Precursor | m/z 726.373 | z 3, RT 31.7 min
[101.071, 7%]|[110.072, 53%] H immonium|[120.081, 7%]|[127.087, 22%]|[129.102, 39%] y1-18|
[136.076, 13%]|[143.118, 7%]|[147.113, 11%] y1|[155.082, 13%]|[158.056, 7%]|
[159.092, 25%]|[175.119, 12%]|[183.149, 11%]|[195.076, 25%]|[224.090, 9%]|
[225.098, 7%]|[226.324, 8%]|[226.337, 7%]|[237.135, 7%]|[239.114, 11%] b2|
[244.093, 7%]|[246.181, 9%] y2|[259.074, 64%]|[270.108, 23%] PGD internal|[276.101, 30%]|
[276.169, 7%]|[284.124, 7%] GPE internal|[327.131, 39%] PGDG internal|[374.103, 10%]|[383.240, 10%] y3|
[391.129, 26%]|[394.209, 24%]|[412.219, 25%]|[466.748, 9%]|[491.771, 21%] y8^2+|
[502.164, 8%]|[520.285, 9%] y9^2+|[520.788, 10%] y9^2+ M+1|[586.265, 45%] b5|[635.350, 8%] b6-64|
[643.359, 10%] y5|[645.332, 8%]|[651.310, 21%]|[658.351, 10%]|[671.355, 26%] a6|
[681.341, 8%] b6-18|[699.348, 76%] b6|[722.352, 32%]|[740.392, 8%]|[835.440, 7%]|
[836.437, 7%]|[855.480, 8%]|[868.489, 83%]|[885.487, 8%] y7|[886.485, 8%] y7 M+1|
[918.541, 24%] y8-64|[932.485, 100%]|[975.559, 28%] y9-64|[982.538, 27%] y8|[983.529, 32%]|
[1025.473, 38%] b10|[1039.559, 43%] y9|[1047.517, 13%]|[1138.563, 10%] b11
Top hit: HTVTM[+15.9949]IPGDGIGPELM[+15.9949]LHVK (confident, 99%)
PTMs: oxidation on M5 and oxidation on M16; Chemical formula: C95H157N25O29S2; Intensity explained: 45%; Backbone bonds with an ion: 11 of 19; From protein: Isocitrate dehydrogenase [NAD] subunit gamma 1, mitochondrial (Idh3g, P70404); Position in protein: 55-74; Species: Mus musculus

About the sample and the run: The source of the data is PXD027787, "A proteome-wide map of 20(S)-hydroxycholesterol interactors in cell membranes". The sample derives from Mus musculus. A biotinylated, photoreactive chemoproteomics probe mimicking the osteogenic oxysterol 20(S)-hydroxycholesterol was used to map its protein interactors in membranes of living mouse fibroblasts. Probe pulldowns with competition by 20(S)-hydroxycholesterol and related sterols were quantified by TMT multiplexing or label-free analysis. enzyme=trypsin. Fragmentation was carried out by HCD.